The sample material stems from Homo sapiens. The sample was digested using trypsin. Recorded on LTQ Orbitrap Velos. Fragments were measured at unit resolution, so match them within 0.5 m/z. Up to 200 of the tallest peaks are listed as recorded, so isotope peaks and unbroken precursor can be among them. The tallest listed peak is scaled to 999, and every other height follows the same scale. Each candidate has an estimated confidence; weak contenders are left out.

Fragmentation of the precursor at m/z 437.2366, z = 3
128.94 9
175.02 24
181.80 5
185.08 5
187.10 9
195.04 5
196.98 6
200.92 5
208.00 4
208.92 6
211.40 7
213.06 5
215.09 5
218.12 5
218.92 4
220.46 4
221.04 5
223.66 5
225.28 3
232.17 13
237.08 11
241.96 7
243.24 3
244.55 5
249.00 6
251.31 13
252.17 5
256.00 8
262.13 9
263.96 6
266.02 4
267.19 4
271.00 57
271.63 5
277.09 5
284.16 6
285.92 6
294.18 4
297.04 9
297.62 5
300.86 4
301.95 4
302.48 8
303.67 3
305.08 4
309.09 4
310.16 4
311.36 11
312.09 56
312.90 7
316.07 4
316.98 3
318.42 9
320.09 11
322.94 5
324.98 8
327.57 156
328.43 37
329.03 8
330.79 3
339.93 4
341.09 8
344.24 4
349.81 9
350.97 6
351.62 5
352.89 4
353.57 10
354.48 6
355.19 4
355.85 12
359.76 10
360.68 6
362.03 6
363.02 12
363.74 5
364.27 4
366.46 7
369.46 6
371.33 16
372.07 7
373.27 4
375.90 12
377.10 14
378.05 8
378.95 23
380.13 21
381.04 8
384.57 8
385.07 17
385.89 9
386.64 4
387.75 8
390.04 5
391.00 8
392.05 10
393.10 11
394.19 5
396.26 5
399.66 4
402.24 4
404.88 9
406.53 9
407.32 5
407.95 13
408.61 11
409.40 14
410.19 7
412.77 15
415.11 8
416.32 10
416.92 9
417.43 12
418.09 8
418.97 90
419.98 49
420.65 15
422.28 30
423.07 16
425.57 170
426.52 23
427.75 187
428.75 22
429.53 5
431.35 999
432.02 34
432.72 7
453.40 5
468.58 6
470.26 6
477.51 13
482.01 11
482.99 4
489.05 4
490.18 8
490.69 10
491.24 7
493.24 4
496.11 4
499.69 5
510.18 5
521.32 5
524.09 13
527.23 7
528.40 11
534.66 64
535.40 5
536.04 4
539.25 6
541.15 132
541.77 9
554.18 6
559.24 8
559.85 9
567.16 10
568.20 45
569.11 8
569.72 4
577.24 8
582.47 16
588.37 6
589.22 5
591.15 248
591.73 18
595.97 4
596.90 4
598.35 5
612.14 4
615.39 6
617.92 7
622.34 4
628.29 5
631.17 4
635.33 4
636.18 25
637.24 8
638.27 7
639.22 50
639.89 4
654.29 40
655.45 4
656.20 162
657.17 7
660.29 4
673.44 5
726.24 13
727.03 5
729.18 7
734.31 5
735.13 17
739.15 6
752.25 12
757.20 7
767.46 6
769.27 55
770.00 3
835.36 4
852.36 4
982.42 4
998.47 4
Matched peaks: y1 +R = 175.02 | y5 = 654.29 | y5^2 = 327.57 | y9^2 = 534.66 | y10^2 +L = 591.15 | b6 = 656.20 | b10^2 = 568.20 | y5-18 = 636.18 | b6-17 = 639.22 | precursor-18^3 = 431.35 | y5-18 13C = 637.24 | y5 13C = 655.45 | b6 13C = 657.17
Interpretation: KLEGDLEHRGR (80%); or KLEGLDEHRGR (10%)